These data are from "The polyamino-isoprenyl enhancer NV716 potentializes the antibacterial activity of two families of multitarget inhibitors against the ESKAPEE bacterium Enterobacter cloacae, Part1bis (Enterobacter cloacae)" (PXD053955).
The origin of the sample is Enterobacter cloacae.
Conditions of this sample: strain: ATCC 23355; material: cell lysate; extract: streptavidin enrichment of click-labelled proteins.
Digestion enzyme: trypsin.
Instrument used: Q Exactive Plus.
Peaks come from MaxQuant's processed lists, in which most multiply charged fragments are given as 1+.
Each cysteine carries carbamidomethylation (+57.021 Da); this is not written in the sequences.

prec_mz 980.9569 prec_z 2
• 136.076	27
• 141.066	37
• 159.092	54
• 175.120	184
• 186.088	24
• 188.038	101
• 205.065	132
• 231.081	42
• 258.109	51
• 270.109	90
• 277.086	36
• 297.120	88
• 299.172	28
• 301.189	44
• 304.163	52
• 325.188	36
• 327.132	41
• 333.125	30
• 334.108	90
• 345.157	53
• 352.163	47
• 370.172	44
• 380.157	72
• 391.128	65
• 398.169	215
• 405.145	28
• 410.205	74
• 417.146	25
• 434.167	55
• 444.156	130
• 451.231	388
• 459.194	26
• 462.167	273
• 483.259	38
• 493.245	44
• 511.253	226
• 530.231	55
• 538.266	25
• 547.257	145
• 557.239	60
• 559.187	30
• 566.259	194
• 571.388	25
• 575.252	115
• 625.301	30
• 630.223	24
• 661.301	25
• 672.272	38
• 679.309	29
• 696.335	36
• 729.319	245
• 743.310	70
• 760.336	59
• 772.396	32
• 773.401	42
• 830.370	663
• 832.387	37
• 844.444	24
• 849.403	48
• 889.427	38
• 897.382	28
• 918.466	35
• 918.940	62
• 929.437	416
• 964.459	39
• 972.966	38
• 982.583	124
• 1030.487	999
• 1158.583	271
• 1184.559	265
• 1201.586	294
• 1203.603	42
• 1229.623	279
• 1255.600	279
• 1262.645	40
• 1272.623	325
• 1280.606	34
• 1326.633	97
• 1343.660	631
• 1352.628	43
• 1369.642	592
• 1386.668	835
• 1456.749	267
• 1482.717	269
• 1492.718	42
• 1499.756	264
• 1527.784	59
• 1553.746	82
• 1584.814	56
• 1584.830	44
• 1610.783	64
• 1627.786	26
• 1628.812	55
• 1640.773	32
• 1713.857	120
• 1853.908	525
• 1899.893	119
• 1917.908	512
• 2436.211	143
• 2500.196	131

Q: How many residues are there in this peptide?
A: Peptide length = 17 residues.

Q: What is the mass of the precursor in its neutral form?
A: M = (m/z − 1.00728) × 2 = 1959.899 Da.

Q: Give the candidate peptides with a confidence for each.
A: GM[Oxidation]EGAINAK[Carbamyl]TVTYDFER
Confidence: highly likely

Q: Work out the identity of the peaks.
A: [(175.120, "y_1"), (304.163, "y_2"), (451.231, "y_3"), (566.259, "y_4"), (729.319, "y_5"), (830.370, "y_6"), (929.437, "y_7"), (1030.487, "y_8"), (1201.586, "y_9"), (1272.623, "y_10"), (1386.668, "y_11"), (1499.756, "y_12"), (205.065, "b_2"), (334.108, "b_3"), (391.128, "b_4"), (462.167, "b_5"), (575.252, "b_6"), (760.336, "b_8"), (1184.559, "y_9-NH3"), (1255.600, "y_10-NH3"), (1369.642, "y_11-NH3"), (1482.717, "y_12-NH3"), (1610.783, "y_14-NH3"), (141.066, "b_2-CH4SO"), (270.109, "b_3-CH4SO"), (327.132, "b_4-CH4SO"), (398.169, "b_5-CH4SO"), (444.156, "b_5-H2O"), (511.253, "b_6-CH4SO"), (557.239, "b_6-H2O"), (672.272, "b_7-NH3"), (696.335, "b_8-CH4SO"), (743.310, "b_8-NH3"), (547.257, "a_6"), (186.088, "internal NA"), (258.109, "internal EGA"), (277.086, "internal M[Oxidation]E"), (299.172, "internal AIN"), (405.145, "internal M[Oxidation]EGA"), (136.076, "imm. Y")]

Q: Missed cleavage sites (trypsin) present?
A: Zero missed sites.